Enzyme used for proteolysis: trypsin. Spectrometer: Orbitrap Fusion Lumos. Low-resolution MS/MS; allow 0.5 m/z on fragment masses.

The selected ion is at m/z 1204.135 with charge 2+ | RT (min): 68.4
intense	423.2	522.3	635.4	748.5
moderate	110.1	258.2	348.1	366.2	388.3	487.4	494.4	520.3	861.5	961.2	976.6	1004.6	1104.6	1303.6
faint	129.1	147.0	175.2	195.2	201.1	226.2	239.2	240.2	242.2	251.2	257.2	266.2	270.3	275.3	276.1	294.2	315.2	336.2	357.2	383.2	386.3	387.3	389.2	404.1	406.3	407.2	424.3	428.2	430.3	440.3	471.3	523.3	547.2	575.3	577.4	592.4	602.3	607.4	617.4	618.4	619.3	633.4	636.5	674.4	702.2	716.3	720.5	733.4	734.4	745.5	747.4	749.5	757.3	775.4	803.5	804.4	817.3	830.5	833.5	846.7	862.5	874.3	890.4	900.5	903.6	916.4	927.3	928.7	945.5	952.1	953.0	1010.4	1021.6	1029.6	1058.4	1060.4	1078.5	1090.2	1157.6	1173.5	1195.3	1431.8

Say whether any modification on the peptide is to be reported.
No, there is none to report.

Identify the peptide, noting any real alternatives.
DIHGVLLLDKPQGMSSNDVLQK
Conf.: confident, 99%

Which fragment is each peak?
| m/z | ion |
|---|---|
| 110.1 | immonium H |
| 129.1 | y1-18 |
| 147.0 | y1 |
| 201.1 | a2 |
| 257.2 | y2-18 |
| 258.2 | y2-17 |
| 275.3 | y2 |
| 348.1 | b3-18 |
| 366.2 | b3 |
| 388.3 | y3 |
| 389.2 | y3 isotope |
| 423.2 | b4 |
| 424.3 | b4 isotope |
| 487.4 | y4 |
| 522.3 | b5 |
| 523.3 | b5 isotope |
| 602.3 | y5 |
| 607.4 | a6 |
| 617.4 | b6-18 |
| 618.4 | b6-17 |
| 619.3 | b6-17 isotope |
| 635.4 | b6 |
| 636.5 | b6 isotope |
| 720.5 | a7 |
| 748.5 | b7 |
| 749.5 | b7 isotope |
| 803.5 | y7 |
| 830.5 | y15(2+) |
| 833.5 | a8 |
| 861.5 | b8 |
| 862.5 | b8 isotope |
| 890.4 | y8 |
| 961.2 | b18(2+) |
| 976.6 | b9 |
| 1004.6 | y9-17 |
| 1021.6 | y9 or y19(2+) |
| 1078.5 | y10 |
| 1090.2 | y20(2+) |
| 1104.6 | b10 |
| 1195.3 | parent-18(2+) |
| 1303.6 | y12 |
| 1431.8 | y13 |

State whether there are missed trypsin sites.
None present.

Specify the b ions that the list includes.
b3, b4, b5, b6, b7, b8, b9, b10 and b18.

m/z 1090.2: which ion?
The signal at m/z 1090.2 is annotated y20(2+): the last 20 residues (HGVLLLDKPQGMSSNDVLQK), charge 2+.

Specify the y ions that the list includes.
y1, y2, y3, y4, y5, y7, y8, y10, y12, y13, y15 and y20.